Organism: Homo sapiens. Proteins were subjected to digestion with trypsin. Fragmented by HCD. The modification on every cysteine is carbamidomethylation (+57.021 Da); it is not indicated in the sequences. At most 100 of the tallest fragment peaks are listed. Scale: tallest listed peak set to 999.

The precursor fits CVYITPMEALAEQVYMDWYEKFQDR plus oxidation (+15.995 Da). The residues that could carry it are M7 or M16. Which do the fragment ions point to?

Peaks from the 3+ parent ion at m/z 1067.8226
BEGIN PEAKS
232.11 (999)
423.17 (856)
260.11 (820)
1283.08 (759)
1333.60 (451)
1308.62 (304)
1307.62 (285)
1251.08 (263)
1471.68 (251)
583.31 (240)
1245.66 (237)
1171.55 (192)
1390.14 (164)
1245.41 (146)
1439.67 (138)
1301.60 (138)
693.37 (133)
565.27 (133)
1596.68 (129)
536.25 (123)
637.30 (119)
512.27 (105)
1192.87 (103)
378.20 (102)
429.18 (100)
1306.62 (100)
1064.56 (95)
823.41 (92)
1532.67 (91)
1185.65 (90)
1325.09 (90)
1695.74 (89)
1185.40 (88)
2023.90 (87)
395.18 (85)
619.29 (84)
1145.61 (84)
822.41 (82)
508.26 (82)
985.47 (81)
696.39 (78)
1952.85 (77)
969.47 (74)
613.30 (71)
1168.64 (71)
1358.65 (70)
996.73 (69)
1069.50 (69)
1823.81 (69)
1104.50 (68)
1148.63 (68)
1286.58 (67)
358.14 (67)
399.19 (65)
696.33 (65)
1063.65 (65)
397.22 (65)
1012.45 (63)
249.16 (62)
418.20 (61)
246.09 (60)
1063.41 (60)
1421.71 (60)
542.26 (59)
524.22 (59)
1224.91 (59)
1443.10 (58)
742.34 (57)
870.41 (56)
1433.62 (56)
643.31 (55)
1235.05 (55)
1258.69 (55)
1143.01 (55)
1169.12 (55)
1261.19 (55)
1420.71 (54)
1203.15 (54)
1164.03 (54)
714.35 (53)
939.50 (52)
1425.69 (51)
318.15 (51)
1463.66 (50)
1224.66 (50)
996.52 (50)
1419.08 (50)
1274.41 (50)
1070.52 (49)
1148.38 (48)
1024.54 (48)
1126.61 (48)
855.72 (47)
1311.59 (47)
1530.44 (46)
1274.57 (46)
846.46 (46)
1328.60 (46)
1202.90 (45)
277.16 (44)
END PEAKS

What is seen for y11 at 1596.68, y12 at 1695.74 and y15 at 2023.90 fits M16 and does not fit M7. Modified at M16: CVYITPMEALAEQVYM(ox)DWYEKFQDR.

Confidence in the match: 0.99
Assigned peaks: a2 232.11, int. YI-CO 249.16, b2 260.11, int. YI 277.16, int. PME 358.14, int. YIT 378.20, a3 395.18, y3 418.20, b3 423.17, int. PMEA 429.18, a4 508.26, b4 536.25, int. PMEAL 542.26, y4 565.27, int. PMEALA 613.30, b5-H2O 619.29, b5 637.30, y5 693.37, y6 822.41, y7 985.47, y15(2+) 1012.45, y17(2+) 1104.50, y8 1171.55, y20-CH4SO(2+) 1251.08, y20-NH3(2+) 1274.57, y20(2+) 1283.08, y9 1286.58, y21-CH4SO(2+) 1301.60, y21-NH3(2+) 1325.09, y21(2+) 1333.60, y22(2+) 1390.14, y10 1433.62, y23-CH4SO(2+) 1439.67, y23(2+) 1471.68, y11 1596.68, y12 1695.74, y13 1823.81, y14 1952.85, y15 2023.90
Apparently also in the isolation window: IHESIVMDLCQVFDQELDALEIETVQK/3 at m/z 1068.20, with y7 846.46, y10 1145.61, y11 1258.69, b12 1425.69